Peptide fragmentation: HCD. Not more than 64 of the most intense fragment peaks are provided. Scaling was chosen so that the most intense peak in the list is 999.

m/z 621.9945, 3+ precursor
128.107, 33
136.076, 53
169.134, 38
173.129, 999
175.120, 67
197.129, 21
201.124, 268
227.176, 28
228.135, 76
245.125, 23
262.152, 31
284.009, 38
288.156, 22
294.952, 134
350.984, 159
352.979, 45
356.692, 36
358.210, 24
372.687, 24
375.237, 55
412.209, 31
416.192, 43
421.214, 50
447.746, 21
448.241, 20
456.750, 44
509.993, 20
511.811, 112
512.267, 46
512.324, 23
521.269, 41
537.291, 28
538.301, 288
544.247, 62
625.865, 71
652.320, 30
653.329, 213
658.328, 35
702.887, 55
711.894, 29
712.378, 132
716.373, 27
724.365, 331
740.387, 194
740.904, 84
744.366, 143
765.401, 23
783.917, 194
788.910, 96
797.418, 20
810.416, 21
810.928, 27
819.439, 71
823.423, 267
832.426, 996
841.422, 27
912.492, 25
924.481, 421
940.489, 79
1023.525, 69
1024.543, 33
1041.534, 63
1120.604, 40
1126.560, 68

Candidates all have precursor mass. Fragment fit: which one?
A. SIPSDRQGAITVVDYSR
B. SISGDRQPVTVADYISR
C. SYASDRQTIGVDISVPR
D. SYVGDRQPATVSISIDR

Answer: B
b and y ions matched in the spectrum: 8 for A, 20 for B, 1 for C and 1 for D.

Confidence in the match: 0.99
Annotated peaks: 175.12: y1 +R | 262.15: y2 +S | 375.24: y3 +I | 538.30: y4 +Y | 653.33: y5 +D | 724.37: y6 +A | 924.48: y8 +TV | 1120.60: y10 +PV | 702.89: y12^2 +RQ | 788.91: y14^2 +GD | 832.43: y15^2 +S | 201.12: b2 +SI | 288.16: b3 +S | 744.37: b7 | 372.69: b7^2 | 841.42: b8 +P | 421.21: b8^2 | 940.49: b9 +V | 1041.53: b10 +T | 521.27: b10^2 | 245.13: y2-NH3 | 358.21: y3-NH3 | 412.21: b8-H2O^2 | 1023.53: b10-H2O | 173.13: a2 | 716.37: a7 | 912.49: a9 | 169.13: int(PV-CO) | 197.13: int(PV) | 416.19: int(SGDR) | 136.08: imm(Y)